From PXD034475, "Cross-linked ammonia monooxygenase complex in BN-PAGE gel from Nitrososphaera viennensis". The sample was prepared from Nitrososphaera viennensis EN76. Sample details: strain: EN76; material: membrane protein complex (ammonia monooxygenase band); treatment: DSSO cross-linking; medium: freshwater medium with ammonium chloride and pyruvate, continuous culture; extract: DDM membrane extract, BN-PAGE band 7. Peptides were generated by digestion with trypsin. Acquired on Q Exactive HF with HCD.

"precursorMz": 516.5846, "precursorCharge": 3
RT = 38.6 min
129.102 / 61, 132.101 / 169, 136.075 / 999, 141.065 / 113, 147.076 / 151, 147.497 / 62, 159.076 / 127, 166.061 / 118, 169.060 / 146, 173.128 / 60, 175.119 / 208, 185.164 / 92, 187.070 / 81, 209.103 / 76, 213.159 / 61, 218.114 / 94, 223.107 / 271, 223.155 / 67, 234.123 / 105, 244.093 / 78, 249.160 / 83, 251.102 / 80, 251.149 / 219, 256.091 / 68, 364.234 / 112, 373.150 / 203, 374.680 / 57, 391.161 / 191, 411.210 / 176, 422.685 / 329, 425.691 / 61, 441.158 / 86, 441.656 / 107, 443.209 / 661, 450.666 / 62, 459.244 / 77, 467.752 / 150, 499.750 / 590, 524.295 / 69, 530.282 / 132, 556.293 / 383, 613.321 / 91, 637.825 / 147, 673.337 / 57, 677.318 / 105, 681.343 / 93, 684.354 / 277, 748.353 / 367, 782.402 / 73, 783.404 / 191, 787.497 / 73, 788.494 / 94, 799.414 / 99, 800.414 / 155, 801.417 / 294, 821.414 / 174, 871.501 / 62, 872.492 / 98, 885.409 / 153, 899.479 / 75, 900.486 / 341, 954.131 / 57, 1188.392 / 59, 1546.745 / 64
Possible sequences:
* EGSYIIHAM(ox)AFHR | high
PTMs: oxidation on M9
Bond coverage: 10 of 12
Protein match: Uncharacterized protein (NVIE_016730, A0A060HR06)
Precursor neutral mass: 1546.732 Da
Fragment annotation:
136.075: immonium Y
159.076: a2
169.060: b2-H2O
175.119: y1
187.070: b2
209.103: internal HA
223.107: internal SY-CO
223.155: internal IH-CO
251.102: internal SY
251.149: internal IH
256.091: b3-H2O
364.234: internal IIH
374.680: y6 2+
411.210: y7-CH4SO 2+
443.209: y7 2+
459.244: y3
467.752: y8-CH4SO 2+
499.750: y8 2+
524.295: y9-CH4SO 2+
530.282: y4
556.293: y9 2+
613.321: y5-CH4SO
637.825: y10 2+
677.318: y5
681.343: y11 2+
684.354: y6-CH4SO
748.353: y6
821.414: y7-CH4SO
885.409: y7